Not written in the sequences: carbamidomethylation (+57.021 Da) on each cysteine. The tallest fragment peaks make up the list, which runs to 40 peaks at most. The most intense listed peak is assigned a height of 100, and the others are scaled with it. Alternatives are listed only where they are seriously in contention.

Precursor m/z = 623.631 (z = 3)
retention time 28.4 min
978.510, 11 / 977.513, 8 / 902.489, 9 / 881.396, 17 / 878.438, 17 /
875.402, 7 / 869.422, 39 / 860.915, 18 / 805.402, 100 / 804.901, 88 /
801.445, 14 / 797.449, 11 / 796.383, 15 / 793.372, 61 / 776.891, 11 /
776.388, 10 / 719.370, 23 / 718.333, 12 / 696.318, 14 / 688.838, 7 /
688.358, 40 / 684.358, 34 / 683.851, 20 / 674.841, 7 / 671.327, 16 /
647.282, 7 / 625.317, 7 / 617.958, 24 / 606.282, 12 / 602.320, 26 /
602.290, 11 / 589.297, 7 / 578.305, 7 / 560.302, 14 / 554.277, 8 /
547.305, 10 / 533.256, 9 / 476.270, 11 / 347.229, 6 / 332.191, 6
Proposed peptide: MEGNAYYDKIHAELSK
Certainty: 99%
Calculated monoisotopic mass: 1867.8774 Da
Cleavages seen: 11 of 15
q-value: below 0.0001
Observed mass: 1867.871 Da
Identified fragments:
y3	347.229
y4	476.270
y5	547.305
y10(2+)	602.320
parent-17(3+)	617.958
y11-18(2+)	674.841
y11(2+)	683.851
y6	684.358
y12(2+)	719.370
y13(2+)	776.388
y13(2+)+i	776.891
y14-17(2+)	796.383
y7	797.449
y14(2+)	804.901
y14(2+)+i	805.402
y15-17(2+)	860.915
y15(2+)	869.422

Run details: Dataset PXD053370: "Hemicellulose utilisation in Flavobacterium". Origin (species): Flavobacterium sp. F52. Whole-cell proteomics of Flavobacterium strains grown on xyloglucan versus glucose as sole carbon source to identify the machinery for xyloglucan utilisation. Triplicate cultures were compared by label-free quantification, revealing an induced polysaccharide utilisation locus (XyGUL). Experimental condition: material: whole cells; medium: minimal A medium with glucose. The sample was digested using trypsin. These spectra were measured on Orbitrap Fusion.